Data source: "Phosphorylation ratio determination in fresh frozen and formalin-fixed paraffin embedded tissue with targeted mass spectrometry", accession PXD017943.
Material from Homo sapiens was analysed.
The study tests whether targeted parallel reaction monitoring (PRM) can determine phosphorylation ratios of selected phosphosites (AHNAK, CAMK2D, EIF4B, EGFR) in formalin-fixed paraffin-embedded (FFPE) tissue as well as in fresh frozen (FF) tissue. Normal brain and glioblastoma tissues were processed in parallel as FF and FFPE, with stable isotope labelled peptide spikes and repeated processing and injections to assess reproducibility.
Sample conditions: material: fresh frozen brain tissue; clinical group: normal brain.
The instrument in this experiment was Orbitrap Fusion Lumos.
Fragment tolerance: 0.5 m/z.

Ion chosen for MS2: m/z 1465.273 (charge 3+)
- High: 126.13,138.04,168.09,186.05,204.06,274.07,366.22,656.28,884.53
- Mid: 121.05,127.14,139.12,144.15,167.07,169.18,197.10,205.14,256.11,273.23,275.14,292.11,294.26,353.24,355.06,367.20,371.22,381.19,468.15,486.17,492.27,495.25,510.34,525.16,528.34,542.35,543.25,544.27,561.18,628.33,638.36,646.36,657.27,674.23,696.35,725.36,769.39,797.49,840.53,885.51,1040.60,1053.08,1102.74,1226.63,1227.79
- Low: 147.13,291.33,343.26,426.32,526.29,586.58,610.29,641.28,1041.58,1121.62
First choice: not identified
Measured neutral mass: 4392.797 Da